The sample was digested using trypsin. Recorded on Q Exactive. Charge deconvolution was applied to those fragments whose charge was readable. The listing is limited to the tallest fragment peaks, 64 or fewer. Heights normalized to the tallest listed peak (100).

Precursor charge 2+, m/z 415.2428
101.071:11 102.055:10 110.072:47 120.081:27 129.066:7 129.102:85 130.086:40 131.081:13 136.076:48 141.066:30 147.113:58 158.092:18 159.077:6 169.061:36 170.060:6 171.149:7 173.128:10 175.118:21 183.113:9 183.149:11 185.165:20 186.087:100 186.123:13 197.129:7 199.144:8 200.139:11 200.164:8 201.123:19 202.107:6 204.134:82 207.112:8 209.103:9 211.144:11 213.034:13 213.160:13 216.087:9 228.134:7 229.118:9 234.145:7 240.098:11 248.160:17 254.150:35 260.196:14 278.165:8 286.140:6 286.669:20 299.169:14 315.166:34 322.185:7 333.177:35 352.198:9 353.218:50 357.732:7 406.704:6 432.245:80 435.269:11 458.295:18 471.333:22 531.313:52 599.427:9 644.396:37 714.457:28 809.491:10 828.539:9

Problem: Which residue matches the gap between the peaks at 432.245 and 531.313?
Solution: The gap equals 99.068 and corresponds to valine (V), which has a residue mass of 99.068.

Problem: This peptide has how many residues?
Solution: Peptide length = 8 residues.

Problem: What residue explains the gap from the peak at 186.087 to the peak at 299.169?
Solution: A residue mass of 113.084, that of leucine or isoleucine (L/I), matches the observed gap of 113.082.

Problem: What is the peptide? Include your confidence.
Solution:
#1 ANLVVEGK (confidence 99%)

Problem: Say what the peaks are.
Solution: y1 at 147.113, y2 at 204.134, y3 at 333.177, y4 at 432.245, y5 at 531.313, y6 at 644.396, b2 at 186.087, b3 at 299.169, y1-H2O at 129.102, y1-NH3 at 130.086, y2-H2O at 186.123, y3-H2O at 315.166, b2-NH3 at 169.061, a2 at 158.092, internal VV-CO at 171.149, internal LV-CO at 185.165, internal VV at 199.144, internal NL-CO at 200.139, internal VE-CO at 201.123, internal LV at 213.160, internal NL at 228.134, internal VE at 229.118, internal VEG at 286.140, imm. E at 102.055

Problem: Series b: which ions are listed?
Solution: b2 and b3.

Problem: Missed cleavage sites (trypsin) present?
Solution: None were missed.